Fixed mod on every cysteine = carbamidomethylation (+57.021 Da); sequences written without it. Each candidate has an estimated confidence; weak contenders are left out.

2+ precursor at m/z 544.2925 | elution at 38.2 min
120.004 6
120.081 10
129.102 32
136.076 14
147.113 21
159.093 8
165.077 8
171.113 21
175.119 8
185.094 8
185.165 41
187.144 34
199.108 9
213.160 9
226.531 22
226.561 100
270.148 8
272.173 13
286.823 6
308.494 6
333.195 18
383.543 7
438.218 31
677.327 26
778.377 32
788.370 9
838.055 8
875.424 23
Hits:
  LVPTASGEWK	99%
Mods: none; Formula: C50H78N12O15; Explained intensity: 46%; Cleavages seen: 5 of 9; Neutral mass: 1086.570 Da
Fragment ions:
- y1-H2O, 129.102
- y1, 147.113
- imm W, 159.093
- a2, 185.165
- b2, 213.160
- int(PTA), 270.148
- y2, 333.195
- y8++, 438.218
- y6, 677.327
- y7, 778.377
- y8, 875.424

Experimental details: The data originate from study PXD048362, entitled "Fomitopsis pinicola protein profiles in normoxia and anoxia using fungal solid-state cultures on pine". The analysed material came from Fomitopsis pinicola. The proteins were cleaved with trypsin. Tandem mass spectra were obtained on Orbitrap Exploris 480.